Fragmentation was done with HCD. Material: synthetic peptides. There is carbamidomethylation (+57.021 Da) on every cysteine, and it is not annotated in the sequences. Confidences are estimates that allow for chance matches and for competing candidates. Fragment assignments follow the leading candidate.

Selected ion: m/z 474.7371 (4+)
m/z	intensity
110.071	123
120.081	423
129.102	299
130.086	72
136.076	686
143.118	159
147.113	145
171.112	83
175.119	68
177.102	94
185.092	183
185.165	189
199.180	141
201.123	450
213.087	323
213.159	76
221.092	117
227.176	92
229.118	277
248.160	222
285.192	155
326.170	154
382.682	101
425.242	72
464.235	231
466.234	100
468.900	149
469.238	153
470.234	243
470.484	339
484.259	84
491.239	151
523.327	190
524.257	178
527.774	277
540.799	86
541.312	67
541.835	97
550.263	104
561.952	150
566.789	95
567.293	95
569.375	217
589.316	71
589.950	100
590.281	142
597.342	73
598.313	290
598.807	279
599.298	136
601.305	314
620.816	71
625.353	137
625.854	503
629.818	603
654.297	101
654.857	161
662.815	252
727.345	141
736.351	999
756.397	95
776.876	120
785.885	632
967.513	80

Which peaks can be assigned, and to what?
imm(H) 110.07, imm(F) 120.08, y1-H2O 129.10, y1-NH3 130.09, imm(Y) 136.08, y1 147.11, a2 185.09, int(LV-CO) 185.17, int(DL-CO) 201.12, b2 213.09, int(LV) 213.16, int(DL) 229.12, y2 248.16, b3 326.17, y6^2+ 382.68, b4 425.24, y4 464.24, p-H2O^4+ 470.23, p-NH3^4+ 470.48, y11^3+ 491.24, y12^3+ 524.26, b13^3+ 550.26, y13^3+ 561.95, b9^2+ 566.79, b9^2+ 13C 567.29, y9-NH3^2+ 590.28, y10-NH3^2+ 654.30, y10^2+ 662.82, y11-H2O^2+ 727.35, y11^2+ 736.35, y12-H2O^2+ 776.88, y12^2+ 785.89

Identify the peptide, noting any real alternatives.
PDLVFQFREYHSETK
ID confidence: 0.99

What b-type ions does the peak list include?
b2, b3, b4, b9 and b13.